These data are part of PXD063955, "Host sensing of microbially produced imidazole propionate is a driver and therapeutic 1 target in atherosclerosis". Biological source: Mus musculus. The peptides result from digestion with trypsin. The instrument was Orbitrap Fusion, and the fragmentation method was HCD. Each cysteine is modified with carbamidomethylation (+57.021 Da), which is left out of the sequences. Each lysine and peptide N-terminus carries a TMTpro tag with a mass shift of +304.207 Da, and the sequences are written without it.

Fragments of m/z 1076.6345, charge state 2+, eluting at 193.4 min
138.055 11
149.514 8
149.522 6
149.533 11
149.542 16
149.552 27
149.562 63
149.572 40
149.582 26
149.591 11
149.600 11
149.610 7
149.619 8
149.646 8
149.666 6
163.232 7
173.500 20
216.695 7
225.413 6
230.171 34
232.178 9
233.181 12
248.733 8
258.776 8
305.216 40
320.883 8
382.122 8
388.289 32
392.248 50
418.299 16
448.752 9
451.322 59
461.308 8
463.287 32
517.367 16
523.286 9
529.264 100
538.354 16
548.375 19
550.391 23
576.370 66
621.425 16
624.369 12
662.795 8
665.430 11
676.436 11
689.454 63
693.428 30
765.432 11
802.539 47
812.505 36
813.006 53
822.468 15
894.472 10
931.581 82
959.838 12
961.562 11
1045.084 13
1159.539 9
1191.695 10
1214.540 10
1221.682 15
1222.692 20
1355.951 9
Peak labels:
m/z 451.322: y1 +K
m/z 1221.682: y7
m/z 392.248: b1 +S
m/z 463.287: b2 +A
m/z 576.370: b3 +L
m/z 689.454: b4 +I
m/z 802.539: b5 +I
m/z 931.581: b6 +E
m/z 548.375: a3
m/z 305.216: intact tag
m/z 1222.692: y7 isotope
Rank 1: SALIIEQRELEDK - strong
Mods: only the fixed ones | Formula: C82[13C]14H164N20[15N]4O30 | Bonds covered: 7 of 12 | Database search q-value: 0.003 | Source protein: Protein Shroom2 (Shroom2, A2ALU4) | Species: Mus musculus | Measured neutral mass: 2151.254 Da | Stretches of unproven order: Q7-D12